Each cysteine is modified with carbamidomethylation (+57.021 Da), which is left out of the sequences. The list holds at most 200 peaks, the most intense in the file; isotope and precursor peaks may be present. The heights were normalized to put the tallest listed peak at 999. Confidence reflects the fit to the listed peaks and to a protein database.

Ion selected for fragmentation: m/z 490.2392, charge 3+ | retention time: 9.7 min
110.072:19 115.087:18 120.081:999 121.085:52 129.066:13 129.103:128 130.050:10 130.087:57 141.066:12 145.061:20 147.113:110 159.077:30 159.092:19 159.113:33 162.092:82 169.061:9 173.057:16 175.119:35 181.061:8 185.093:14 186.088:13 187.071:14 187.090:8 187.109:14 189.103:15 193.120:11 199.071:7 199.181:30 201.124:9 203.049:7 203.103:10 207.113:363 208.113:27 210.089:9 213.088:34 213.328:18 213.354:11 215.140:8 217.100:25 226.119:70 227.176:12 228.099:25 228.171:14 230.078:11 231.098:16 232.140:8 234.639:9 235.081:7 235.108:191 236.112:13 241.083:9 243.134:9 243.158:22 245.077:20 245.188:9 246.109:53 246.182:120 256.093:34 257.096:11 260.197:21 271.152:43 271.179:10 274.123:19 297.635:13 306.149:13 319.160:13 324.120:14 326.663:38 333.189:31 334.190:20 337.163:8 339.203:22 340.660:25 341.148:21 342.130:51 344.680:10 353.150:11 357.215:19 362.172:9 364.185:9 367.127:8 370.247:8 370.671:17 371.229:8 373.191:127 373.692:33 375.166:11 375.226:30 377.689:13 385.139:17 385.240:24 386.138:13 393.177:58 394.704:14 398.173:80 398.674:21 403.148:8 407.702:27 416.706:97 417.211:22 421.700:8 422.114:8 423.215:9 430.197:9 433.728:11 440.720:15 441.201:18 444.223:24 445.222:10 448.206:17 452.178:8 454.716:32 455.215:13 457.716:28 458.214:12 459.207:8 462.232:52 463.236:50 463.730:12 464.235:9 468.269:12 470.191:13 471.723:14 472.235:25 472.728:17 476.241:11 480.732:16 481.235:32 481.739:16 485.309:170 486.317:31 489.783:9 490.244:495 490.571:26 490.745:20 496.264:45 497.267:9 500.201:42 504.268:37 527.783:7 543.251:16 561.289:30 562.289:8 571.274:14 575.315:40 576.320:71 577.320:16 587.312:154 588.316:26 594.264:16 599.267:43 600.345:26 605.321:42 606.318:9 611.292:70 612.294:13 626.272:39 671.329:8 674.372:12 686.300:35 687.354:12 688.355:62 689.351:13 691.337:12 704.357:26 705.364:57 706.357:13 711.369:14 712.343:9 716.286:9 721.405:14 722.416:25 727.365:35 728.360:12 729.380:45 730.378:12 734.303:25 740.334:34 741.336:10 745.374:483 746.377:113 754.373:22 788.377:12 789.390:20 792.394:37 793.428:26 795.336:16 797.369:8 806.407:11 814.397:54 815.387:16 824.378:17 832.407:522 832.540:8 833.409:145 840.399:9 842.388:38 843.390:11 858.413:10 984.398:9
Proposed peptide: GAREEHDIIEGDK 0.90
Mods: none | Molecular formula: C60H97N19O24 | Calculated monoisotopic mass: 1467.6954 Da | Mass error: +0.3 ppm | Intensity explained: 8% | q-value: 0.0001 | Protein match: GTPase IMAP family member 8 (LOC108179126, A0A8M6YXT6) | Protein positions: 15-27 | Taxon: Danio rerio | Order not fixed by the main ion series: G1-A2, R3-E5, G11-D12
Peaks accounted for:
mz,ion
129.103,y1-H2O
147.113,y1
398.173,b7 2+
130.087,y1-NH3
454.716,b8 2+
561.289,y5
340.660,b6 2+
398.674,b7 2+ iso1
110.072,H immonium
448.206,y4
543.251,b5
795.336,b7
319.160,y3
455.215,b8 2+ iso1
129.066,b2
674.372,y6
463.730,y8 2+
464.235,y8 2+ iso1
430.197,y4-H2O
562.289,y5 iso1

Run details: Organism: Danio rerio. The sample: material: gastrointestinal tract. Digest: trypsin. The instrument was Q Exactive HF, and the fragmentation method was HCD.